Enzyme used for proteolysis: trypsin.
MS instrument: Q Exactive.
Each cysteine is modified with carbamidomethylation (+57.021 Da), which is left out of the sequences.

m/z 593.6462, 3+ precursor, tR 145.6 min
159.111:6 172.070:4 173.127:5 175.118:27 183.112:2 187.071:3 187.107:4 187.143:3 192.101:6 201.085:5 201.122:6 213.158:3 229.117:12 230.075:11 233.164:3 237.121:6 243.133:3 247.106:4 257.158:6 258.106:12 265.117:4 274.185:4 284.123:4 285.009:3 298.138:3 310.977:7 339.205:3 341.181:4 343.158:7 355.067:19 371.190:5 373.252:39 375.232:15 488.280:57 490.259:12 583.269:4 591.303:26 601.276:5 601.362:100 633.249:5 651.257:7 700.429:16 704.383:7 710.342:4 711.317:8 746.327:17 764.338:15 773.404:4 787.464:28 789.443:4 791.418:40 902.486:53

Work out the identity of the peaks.
y1 +R 175.12; y2 +V 274.19; y3 +V 373.25; y4 +D 488.28; y5 +L 601.36; y6 +V 700.43; y7 +S 787.46; y8 +D 902.49; b2 +YT 265.12; b6 651.26; b7 +L 764.34; y2-17 257.16; b2-18 247.11; b6-18 633.25; b7-18 746.33; a2 237.12; internal-SV-28 159.11; internal-EG 187.07; internal-SV 187.11; internal-AE 201.09; internal-ID-28 201.12; internal-VL 213.16; internal-ID 229.12; internal-EL 243.13; internal-EGA 258.11; internal-GAEL 371.19

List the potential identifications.
YTEGAELIDSVLDVVR
How sure: 0.99

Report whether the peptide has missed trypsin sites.
There are none.

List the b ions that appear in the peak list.
b2, b6 and b7.

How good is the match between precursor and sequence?
Calculated m/z 593.6439 implies an error of +3.9 ppm.

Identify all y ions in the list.
y1, y2, y3, y4, y5, y6, y7 and y8.